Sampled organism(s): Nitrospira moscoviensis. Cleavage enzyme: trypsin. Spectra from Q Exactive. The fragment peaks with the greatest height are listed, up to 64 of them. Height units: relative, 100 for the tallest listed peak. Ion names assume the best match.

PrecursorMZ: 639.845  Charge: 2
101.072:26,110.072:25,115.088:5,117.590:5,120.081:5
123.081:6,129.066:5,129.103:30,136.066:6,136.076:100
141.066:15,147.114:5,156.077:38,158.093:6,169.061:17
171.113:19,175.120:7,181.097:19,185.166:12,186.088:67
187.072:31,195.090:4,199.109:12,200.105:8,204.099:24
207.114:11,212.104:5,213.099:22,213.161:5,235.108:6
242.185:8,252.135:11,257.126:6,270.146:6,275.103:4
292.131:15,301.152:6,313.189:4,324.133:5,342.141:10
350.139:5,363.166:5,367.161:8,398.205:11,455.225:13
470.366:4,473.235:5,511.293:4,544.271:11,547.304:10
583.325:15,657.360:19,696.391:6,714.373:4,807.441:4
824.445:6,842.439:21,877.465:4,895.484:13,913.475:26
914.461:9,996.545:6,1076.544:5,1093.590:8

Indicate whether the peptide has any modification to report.
Modifications to report: none.

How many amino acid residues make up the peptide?
12 amino acid residues.

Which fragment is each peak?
[(101.07, "imm Q"), (110.07, "imm H"), (156.08, "y1"), (158.09, "a2"), (169.06, "b2-NH3"), (186.09, "b2"), (195.09, "y2-H2O"), (213.10, "y2"), (252.14, "internal-PTA-H2O"), (270.15, "internal-PTA"), (301.15, "internal-TAQ"), (313.19, "internal-AQL"), (324.13, "y3-H2O"), (342.14, "y3"), (367.16, "b4-NH3"), (398.21, "internal-PTAQ"), (455.23, "b5"), (547.30, "y10^2+"), (583.33, "y5"), (696.39, "y6"), (807.44, "b8-NH3"), (895.48, "y8"), (996.55, "y9"), (1093.59, "y10")]

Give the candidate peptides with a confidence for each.
ANPTAQLKIEGH (firm)

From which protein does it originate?
Peptidoglycan-associated protein (pal, A0A0K2GHI3), residues 166 to 177.

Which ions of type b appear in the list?
b2 and b5.